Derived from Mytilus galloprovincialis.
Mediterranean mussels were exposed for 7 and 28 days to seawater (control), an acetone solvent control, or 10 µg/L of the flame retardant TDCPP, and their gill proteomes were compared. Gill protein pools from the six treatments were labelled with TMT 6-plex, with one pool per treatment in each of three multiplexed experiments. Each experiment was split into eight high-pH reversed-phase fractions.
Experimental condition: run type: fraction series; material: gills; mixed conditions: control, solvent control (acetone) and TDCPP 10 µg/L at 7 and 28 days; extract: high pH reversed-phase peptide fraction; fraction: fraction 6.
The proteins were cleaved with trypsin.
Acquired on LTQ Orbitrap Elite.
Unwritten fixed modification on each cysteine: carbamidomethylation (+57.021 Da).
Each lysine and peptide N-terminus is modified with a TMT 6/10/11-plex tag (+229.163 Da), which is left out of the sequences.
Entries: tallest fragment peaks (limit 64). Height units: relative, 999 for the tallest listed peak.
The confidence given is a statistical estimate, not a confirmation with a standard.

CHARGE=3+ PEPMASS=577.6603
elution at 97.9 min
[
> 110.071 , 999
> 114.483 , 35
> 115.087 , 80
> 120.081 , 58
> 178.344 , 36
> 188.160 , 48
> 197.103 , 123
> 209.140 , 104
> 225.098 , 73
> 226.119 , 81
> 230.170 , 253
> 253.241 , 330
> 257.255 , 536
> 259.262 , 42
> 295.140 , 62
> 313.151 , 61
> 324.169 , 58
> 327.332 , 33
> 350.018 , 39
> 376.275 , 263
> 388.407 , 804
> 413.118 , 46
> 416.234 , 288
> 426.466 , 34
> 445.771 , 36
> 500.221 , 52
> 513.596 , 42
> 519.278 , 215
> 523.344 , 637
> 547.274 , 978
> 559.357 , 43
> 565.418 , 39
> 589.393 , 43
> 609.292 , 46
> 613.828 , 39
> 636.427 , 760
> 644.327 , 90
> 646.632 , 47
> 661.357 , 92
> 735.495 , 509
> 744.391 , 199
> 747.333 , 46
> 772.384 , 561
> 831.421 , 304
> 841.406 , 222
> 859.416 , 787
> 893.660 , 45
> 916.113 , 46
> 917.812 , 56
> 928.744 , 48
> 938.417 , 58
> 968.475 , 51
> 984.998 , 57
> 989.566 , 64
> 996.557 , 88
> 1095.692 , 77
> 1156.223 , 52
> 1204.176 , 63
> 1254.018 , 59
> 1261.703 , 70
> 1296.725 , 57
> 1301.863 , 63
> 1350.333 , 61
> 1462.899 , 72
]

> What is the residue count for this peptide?
11 residues in total.

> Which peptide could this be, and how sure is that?
GEMPQSHVIFK (very high, 99%)

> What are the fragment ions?
110.071 is imm H, 120.081 is imm F, 197.103 is int(SH-CO), 225.098 is int(SH), 226.119 is int(PQ), 230.170 is intact tag, 295.140 is int(PQS-H2O), 313.151 is int(PQS), 324.169 is int(SHV), 376.275 is y(1)+, 416.234 is b(2)+, 519.278 is a(3)+, 523.344 is y(2)+, 547.274 is b(3)+, 636.427 is y(3)+, 644.327 is b(4)+, 735.495 is y(4)+, 744.391 is a(5)+, 772.384 is b(5)+, 831.421 is a(6)+, 841.406 is b(6)-H2O+, 859.416 is b(6)+

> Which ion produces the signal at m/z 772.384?
For m/z 772.384, the assignment is b(5)+: the first 5 residues (GEMPQ), charge 1+.